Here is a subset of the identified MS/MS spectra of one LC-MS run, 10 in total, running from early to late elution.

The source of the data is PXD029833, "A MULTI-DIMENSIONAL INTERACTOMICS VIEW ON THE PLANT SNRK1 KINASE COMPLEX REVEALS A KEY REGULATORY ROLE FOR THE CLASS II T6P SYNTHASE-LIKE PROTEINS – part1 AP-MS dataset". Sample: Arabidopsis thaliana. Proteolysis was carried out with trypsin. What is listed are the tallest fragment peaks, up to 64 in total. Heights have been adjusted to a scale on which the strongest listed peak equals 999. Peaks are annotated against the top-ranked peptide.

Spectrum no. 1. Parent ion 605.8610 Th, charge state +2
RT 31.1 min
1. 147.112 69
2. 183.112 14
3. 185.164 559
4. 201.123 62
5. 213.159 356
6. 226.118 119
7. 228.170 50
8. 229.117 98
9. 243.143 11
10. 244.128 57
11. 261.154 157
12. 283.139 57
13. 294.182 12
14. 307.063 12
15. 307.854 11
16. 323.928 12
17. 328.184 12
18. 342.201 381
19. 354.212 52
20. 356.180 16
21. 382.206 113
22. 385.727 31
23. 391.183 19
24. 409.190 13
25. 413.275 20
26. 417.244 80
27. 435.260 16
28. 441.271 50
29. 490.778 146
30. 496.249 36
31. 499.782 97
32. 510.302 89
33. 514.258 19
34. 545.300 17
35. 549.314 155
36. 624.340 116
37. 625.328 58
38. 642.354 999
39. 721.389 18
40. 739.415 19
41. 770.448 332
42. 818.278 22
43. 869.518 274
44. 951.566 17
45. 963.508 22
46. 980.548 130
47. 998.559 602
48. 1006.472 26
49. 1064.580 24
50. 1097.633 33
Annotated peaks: y1 +K (147.11); y2 +N (261.15); y4 +GV (417.24); y5 +Q (545.30); y6 +P (642.35); y7 +K (770.45); y7^2 (385.73); y8 +V (869.52); y8^2 (435.26); y9 +E (998.56); y9^2 (499.78); y10 +V (1097.63); y10^2 (549.31); b2 +LV (213.16); b3 +E (342.20); b4 +V (441.27); y2-18 (243.14); y2-17 (244.13); y6-17 (625.33); y9-18 (980.55); y9-18^2 (490.78); a2 (185.16); a4 (413.28); internal VE-28 (201.12); internal PQ (226.12); internal VK (228.17); internal VE (229.12); internal PQG (283.14); internal VEV (328.18); internal KPQ (354.21); internal PQGV (382.21); internal PQGVN (496.25)
Candidates, best first:
1. LVEVKPQGVNK [99%]
Theoretical neutral mass: 1209.7081 Da; Cleavages seen: 9 of 10; Measured neutral mass: 1209.707 Da; Cleavage: one end was not made by the enzyme; Order taken from the database: G8-V9

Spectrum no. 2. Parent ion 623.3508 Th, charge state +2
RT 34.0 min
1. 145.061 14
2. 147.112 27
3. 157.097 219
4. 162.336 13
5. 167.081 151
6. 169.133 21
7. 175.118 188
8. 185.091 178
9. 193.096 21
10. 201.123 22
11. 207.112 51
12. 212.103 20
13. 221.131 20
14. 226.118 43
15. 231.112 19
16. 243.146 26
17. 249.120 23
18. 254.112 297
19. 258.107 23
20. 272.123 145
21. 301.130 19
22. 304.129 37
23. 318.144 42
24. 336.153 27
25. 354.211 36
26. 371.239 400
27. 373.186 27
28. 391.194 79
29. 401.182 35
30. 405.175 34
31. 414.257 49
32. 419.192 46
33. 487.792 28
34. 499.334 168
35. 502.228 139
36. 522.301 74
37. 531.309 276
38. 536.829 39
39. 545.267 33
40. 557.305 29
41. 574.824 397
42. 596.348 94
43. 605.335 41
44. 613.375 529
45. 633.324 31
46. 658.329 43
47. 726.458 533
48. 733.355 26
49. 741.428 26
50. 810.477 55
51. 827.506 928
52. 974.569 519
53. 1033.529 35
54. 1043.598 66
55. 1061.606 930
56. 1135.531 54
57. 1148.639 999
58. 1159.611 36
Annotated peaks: y1 +R (175.12); y3 +PV (371.24); y4 +K (499.33); y5 +N (613.38); y6 +I (726.46); y7 +T (827.51); y7^2 (414.26); y8 +F (974.57); y8^2 (487.79); y9 +S (1061.61); y9^2 (531.31); y10 +S (1148.64); y10^2 (574.82); b2 +PS (185.09); b3 +S (272.12); b4 +F (419.19); b6 +TI (633.32); y3-17 (354.21); y5-17 (596.35); y7-17 (810.48); y9-18 (1043.60); y9-18^2 (522.30); b2-18 (167.08); b3-18 (254.11); b4-18 (401.18); b5-18 (502.23); a2 (157.10); a4 (391.19); internal FT-18 (231.11); internal NK (243.15); internal FT (249.12); internal SFT-18 (318.14); internal SFT (336.15)
Candidates, best first:
1. PSSFTINKPVR [99%]
Theoretical neutral mass: 1244.6877 Da; Cleavages seen: 9 of 10; Measured neutral mass: 1244.687 Da; Order taken from the database: P9-V10

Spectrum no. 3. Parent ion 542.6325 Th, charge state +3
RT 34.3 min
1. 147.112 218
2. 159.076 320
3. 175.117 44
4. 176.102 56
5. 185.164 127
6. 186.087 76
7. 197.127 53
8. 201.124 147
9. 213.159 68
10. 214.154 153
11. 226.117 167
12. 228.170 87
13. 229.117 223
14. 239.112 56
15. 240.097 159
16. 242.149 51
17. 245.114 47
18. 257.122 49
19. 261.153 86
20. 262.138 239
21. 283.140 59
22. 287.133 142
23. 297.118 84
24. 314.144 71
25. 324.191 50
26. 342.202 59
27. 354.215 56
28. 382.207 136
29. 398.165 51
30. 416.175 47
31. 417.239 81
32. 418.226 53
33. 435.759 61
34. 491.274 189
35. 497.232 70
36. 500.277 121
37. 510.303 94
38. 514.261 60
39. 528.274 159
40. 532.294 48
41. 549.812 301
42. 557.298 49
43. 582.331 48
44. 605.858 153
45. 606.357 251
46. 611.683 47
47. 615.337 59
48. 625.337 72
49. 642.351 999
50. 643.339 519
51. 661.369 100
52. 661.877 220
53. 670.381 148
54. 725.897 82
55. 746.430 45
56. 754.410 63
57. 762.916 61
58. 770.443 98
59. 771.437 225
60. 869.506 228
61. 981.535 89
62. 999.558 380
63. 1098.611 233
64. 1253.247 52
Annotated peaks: y1 +K (147.11); y2 +N(deam) (262.14); y4 +GV (418.23); y6 +PQ (643.34); y7 +K (771.44); y8^2 +V (435.76); y9 +E (999.56); y9^2 (500.28); y10 +V (1098.61); y10^2 (549.81); y11^2 +L (606.36); y12^2 +Q (670.38); y14^2 +GQ (762.92); b2 +TG (159.08); b3 +Q (287.13); b5 +QL (528.27); y2-17 (245.11); y7-17 (754.41); y9-18 (981.54); y9-18^2 (491.27); y12-18^2 (661.37); y12-17^2 (661.88); y13-17^2 (725.90); b4-17 (398.17); b10-17^2 (532.29); internal LV-28 (185.16); internal GQ (186.09); internal VE-28 (201.12); internal LV (213.16); internal QL-28 (214.15); internal PQ (226.12); internal VK (228.17); internal VE (229.12); internal QL (242.15); internal QQ (257.12); internal PQG (283.14); internal GQQ (314.14); internal LVE-18 (324.19); internal LVE (342.20); internal KPQ (354.22); internal PQGV (382.21); internal PQGVN(deam) (497.23)
Candidates, best first:
1. TGQQLVEVKPQGVN(deam)K [95%]
Theoretical neutral mass: 1624.8784 Da; Cleavages seen: 12 of 14; Measured neutral mass: 1624.876 Da; Order taken from the database: P10-Q11, G12-V13

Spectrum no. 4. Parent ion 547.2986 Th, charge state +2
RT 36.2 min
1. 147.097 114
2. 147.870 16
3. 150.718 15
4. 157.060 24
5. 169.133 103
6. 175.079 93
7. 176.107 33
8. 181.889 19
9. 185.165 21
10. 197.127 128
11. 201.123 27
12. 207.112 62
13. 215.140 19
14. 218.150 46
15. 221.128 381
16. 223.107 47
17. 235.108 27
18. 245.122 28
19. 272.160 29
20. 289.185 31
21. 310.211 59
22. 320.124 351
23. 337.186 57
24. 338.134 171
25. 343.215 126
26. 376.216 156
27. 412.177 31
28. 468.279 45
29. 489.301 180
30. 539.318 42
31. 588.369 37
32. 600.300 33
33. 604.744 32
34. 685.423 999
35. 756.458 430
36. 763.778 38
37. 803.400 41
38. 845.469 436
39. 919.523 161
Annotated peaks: y2 +AK (218.15); y3 +A (289.19); y4 +S (376.22); y5 +I (489.30); y6 +V (588.37); y7 +P (685.42); y7^2 (343.22); y8 +A (756.46); y9 +Y (919.52); b3 +SSY (338.13); y2-17 (201.12); y3-17 (272.16); b2-18 (157.06); b3-18 (320.12); internal PV-28 (169.13); internal PV (197.13); internal YA-28 (207.11); internal YA (235.11); internal PVI (310.21); internal PVISA (468.28); internal PVISAA (539.32)
Candidates, best first:
1. SSYAPVISAAK [99%]
Theoretical neutral mass: 1092.5815 Da; Cleavages seen: 8 of 10; Measured neutral mass: 1092.583 Da; Cleavage: one end was not made by the enzyme; Order taken from the database: A10-K11

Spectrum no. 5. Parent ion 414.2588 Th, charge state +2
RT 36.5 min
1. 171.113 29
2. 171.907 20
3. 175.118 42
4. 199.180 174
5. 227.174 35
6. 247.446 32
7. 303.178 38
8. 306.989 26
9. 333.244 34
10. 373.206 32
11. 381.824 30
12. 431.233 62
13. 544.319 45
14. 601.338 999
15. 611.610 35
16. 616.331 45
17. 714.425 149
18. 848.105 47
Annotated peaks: y1 +R (175.12); y2 +Q (303.18); y3 +Q (431.23); y4 +I (544.32); y5 +G (601.34); y6 +L (714.43); b2 +LL (227.17); a2 (199.18); internal LG (171.11)
Candidates, best first:
1. LLGIQQR [99%]
Theoretical neutral mass: 826.5025 Da; Cleavages seen: 6 of 6; Measured neutral mass: 826.503 Da; Cleavage: one end was not made by the enzyme; Order taken from the database: none

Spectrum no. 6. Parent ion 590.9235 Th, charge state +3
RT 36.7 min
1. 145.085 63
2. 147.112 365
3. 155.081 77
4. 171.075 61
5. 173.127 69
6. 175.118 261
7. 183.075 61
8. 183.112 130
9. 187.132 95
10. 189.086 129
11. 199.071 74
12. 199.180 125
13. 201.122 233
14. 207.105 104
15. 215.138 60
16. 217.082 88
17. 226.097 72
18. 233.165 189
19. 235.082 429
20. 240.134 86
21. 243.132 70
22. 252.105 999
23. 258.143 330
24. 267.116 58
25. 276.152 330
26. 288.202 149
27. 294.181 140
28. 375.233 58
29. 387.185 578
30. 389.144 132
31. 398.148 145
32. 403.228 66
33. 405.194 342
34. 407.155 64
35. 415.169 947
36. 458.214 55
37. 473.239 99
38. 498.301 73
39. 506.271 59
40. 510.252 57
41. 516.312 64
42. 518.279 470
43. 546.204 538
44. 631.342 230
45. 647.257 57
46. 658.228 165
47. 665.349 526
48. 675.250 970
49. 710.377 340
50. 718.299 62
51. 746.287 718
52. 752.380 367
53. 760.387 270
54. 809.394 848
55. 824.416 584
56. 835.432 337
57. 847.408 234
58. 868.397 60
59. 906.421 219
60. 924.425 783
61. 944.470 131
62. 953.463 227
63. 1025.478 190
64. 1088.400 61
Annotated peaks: y1 +K (147.11); y2 +E (276.15); y3 +E (405.19); y4 +I (518.28); y5 +F (665.35); y6 +S (752.38); y7 +G (809.39); y8 +D (924.43); y9 +T (1025.48); b2 +NH (252.11); b3 +Y (415.17); b4 +M (546.20); b5 +E (675.25); b6 +A (746.29); y2-18 (258.14); y3-18 (387.19); y8-18 (906.42); b2-17 (235.08); b3-17 (398.15); b5-17 (658.23); b10-18 (1088.40); a5 (647.26); internal TD-28 (189.09); internal TD-18 (199.07); internal IE-28 (215.14); internal TD (217.08); internal IE (243.13); internal DGSF (407.16)
Candidates, best first:
1. NHYMEATDGSFIEEK [99%]
Theoretical neutral mass: 1769.7567 Da; Cleavages seen: 13 of 14; Measured neutral mass: 1769.749 Da; Cleavage: one end was not made by the enzyme; Order taken from the database: N1-H2

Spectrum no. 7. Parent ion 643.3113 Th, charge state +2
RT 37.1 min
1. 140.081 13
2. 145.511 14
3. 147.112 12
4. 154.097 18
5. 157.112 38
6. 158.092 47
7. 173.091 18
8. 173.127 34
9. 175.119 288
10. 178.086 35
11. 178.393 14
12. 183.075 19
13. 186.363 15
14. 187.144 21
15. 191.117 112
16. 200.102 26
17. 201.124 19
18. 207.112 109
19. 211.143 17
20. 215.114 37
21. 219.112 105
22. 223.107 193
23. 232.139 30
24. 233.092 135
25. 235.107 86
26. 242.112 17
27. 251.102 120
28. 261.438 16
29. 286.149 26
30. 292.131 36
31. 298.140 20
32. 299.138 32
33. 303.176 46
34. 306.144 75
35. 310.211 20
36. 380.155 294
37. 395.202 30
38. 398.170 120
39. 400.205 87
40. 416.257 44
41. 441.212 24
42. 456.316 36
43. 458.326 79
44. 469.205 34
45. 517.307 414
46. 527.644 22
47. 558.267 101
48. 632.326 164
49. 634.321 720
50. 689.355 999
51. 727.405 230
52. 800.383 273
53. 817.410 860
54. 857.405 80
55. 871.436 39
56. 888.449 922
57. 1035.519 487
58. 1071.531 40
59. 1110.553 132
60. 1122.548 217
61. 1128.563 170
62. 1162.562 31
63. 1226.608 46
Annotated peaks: y1 +R (175.12); y2 +Q (303.18); y3 +L (416.26); y4 +T (517.31); y5 +D (632.33); y6 +G (689.36); y7 +Q (817.41); y8 +A (888.45); y9 +F (1035.52); y10 +S (1122.55); b2 +YS (251.10); b3 +F (398.17); b4 +A (469.21); y1-17 (158.09); y2-17 (286.15); y7-17 (800.38); y7-18^2 (400.21); b2-18 (233.09); b3-18 (380.16); a2 (223.11); a4 (441.21); internal FA-28 (191.12); internal AQ (200.10); internal SF-28 (207.11); internal FA (219.11); internal SF (235.11); internal SFA (306.14)
Candidates, best first:
1. YSFAQGDTLQR [99%]
Theoretical neutral mass: 1284.6099 Da; Cleavages seen: 10 of 10; Measured neutral mass: 1284.608 Da; Cleavage: one end was not made by the enzyme; Order taken from the database: none

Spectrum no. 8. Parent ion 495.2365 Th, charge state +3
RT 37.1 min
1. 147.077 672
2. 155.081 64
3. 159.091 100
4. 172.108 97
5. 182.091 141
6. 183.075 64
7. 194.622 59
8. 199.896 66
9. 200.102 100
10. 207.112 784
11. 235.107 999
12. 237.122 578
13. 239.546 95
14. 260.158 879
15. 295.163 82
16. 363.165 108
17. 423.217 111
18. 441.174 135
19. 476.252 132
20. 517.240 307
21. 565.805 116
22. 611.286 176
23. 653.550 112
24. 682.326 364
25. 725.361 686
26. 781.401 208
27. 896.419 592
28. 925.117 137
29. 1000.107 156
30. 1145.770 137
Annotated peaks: y4 (611.29); y5 +A (682.33); y6 +V (781.40); y7 +D (896.42); y8^2 +H (517.24); imm(W) (159.09)
Candidates, best first:
1. YVSTHDVAYWSR [85%]
Theoretical neutral mass: 1482.6892 Da; Cleavages seen: 5 of 11; Measured neutral mass: 1482.688 Da; Order taken from the database: Y1-T4, Y9-R12

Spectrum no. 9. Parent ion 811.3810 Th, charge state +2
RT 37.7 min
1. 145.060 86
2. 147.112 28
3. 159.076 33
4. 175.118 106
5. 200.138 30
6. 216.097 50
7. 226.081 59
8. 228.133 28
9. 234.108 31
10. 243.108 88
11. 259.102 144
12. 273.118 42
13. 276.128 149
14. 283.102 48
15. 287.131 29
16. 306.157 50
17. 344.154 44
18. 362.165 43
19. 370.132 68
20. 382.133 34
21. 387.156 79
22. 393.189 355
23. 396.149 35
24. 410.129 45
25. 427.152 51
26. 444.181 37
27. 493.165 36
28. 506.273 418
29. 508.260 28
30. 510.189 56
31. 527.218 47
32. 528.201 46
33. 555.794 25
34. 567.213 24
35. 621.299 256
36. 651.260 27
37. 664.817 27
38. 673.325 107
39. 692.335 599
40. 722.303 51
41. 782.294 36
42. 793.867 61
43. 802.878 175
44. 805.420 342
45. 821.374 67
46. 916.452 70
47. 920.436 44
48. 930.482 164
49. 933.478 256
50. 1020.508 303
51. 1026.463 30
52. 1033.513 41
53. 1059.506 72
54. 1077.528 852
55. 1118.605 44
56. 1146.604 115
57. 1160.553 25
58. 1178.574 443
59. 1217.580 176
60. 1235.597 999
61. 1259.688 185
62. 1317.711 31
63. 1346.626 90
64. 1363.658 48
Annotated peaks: y1 +R (175.12); y2 +M (306.16); y3 +S (393.19); y4 +I (506.27); y5 +D (621.30); y6 +A (692.34); y7 +I (805.42); y8 +Q (933.48); y9 +S (1020.51); y10 +G (1077.53); y11 +T (1178.57); y12 +G (1235.60); y13 +Q (1363.66); b2 +SG (145.06); b3 +N (259.10); b4 +Q (387.16); b5 +G (444.18); y8-17 (916.45); y12-18 (1217.58); y13-17 (1346.63); y13-18^2 (673.33); b4-17 (370.13); b5-17 (427.15); b6-18 (527.22); b6-17 (528.20); internal GT (159.08); internal SQ (216.10); internal NQ (243.11); internal GSQ (273.12); internal QGT (287.13); internal QGTG (344.15)
Candidates, best first:
1. SGNQGTGSQIADISMR [99%]
Theoretical neutral mass: 1620.7526 Da; Cleavages seen: 14 of 15; Measured neutral mass: 1620.747 Da; Cleavage: one end was not made by the enzyme; Order taken from the database: S1-G2

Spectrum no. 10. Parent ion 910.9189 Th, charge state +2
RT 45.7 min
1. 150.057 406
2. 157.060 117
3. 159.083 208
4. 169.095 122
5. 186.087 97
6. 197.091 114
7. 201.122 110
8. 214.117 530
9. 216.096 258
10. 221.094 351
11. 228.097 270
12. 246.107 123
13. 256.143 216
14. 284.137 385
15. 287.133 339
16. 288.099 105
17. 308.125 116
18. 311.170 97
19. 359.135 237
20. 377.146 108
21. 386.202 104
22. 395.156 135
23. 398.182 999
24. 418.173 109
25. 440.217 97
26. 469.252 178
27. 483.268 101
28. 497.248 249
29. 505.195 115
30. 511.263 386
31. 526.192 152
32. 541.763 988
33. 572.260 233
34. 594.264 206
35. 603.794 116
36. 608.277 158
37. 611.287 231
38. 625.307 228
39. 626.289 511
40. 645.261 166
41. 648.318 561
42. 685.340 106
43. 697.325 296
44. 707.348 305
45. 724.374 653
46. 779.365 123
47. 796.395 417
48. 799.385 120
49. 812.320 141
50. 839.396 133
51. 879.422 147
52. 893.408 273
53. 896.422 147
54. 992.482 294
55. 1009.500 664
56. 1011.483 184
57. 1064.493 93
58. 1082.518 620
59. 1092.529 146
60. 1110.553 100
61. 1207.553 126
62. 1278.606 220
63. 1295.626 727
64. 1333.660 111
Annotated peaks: y1 +M (150.06); y2 +A (221.09); y3 +S (308.13); y4 +S (395.16); y5 +M (526.19); y8 +TNA (812.32); b2 +VN (214.12); b3 +P (311.17); b4 +W (497.25); b5 +N (611.29); b6 +I (724.37); b7 +D (839.40); b9 +AV (1009.50); b10 +T (1110.55); b12 +NA (1295.63); y4-18 (377.15); b2-17 (197.09); b5-17 (594.26); b6-17 (707.35); b8-17 (893.41); b9-17 (992.48); b10-18 (1092.53); b11-17 (1207.55); b12-17 (1278.61); a4 (469.25); internal SSA-18 (228.10); internal SSA (246.11); internal TNA (287.13); internal AVTN (386.20); internal NPW (398.18); internal TNAM (418.17); internal PWNI (511.26); internal PWNID (626.29); internal PWNIDA (697.33)
Candidates, best first:
1. VNPWNIDAVTNAMSSAM [99%]
Theoretical neutral mass: 1819.8233 Da; Cleavages seen: 13 of 16; Measured neutral mass: 1819.823 Da; Cleavage: one end was not made by the enzyme; Order taken from the database: V1-N2, A8-V9, N11-A12